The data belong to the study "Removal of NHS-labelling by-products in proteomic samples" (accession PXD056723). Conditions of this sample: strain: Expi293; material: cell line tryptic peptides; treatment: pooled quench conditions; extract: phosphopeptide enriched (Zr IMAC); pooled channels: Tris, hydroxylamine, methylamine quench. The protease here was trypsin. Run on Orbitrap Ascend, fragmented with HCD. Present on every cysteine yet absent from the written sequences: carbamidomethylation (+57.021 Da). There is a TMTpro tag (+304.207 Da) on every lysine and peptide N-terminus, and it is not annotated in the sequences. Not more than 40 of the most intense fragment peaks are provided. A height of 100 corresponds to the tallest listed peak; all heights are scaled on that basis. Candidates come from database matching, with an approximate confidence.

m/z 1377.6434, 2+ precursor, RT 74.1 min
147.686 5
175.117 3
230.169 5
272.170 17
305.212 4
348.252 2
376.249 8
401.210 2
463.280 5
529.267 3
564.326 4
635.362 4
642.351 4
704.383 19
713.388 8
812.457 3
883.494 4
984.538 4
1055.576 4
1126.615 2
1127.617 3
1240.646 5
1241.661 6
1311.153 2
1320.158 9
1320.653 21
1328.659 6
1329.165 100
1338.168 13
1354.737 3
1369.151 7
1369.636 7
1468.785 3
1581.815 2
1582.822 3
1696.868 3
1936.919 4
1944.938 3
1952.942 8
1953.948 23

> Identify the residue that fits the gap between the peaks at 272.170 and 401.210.
Spacing 129.040 -> glutamate (E), residue mass 129.043.

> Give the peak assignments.
y1 = 175.117, y2 = 272.170, whole tag = 305.212, a1 = 348.252, b1 = 376.249, y3 = 401.210, b2 = 463.280, y4 = 529.267, b3 = 564.326, b4 = 635.362, y5 = 642.351, b5-H3PO4 = 704.383, y6 = 713.388, y7 = 812.457, y8 = 883.494, y9 = 984.538, y10 = 1055.576, y11 = 1126.615, y12 = 1240.646, p-H3PO4 2+ = 1328.659, y15 = 1581.815, y15 isotope = 1582.822, y18 = 1952.942

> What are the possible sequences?
1. ASTAS(ph)PCNNNINAATAVALQEPR (prob. 99%)

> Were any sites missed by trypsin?
Count: 0.

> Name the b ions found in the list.
b1, b2, b3 and b4.

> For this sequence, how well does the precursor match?
Expected m/z 1377.6637; deviation -14.7 ppm.